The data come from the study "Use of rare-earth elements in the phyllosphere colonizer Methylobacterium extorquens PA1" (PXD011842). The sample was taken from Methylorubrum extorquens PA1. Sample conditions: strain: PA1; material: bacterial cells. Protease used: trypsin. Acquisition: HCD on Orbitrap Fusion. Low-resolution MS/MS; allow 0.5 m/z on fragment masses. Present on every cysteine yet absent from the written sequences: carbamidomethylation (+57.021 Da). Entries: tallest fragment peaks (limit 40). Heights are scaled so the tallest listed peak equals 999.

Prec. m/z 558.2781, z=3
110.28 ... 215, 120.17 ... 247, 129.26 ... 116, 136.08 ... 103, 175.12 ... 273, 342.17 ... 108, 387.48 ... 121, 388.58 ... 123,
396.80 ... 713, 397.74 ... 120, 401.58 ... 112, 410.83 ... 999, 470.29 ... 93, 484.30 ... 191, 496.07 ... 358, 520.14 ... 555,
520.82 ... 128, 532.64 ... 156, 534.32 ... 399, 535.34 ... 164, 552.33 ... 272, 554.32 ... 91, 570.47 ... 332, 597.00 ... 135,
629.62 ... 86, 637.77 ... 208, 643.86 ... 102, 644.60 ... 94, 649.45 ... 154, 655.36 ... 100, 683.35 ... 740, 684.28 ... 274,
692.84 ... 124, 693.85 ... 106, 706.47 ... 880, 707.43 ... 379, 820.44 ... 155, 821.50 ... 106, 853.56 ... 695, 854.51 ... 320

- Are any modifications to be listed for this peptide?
  Nope.

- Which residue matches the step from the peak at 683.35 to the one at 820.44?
  Gap: 137.09 | Match: histidine (H) | Residue mass: 137.06

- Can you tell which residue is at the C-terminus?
  That is arginine (R).

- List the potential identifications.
  1. DRQPGEHFGDFVIR	0.99

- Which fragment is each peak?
  175.12 (y1), 387.48 (y3), 534.32 (y4), 649.45 (y5), 706.47 (y6), 853.56 (y7), 496.07 (y8++), 637.77 (y11++), 520.14 (y13+++), 554.32 (b5), 683.35 (b6), 820.44 (b7), 410.83 (b7++), 484.30 (b8++), 570.47 (b10++), 643.86 (b11++), 655.36 (a6), 342.17 (b6++ or b9+++), 110.28 (immonium H), 120.17 (immonium F), 535.34 (y4 13C), 684.28 (b6 13C), 707.43 (y6 13C), 821.50 (b7 13C), 854.51 (y7 13C)

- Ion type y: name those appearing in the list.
  y1, y3, y4, y5, y6, y7, y8, y11 and y13.

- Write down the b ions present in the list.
  b5, b6, b7, b8, b10 and b11.

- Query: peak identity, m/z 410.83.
  That peak, m/z 410.83, is b7++: the first 7 residues (DRQPGEH), charge 2+.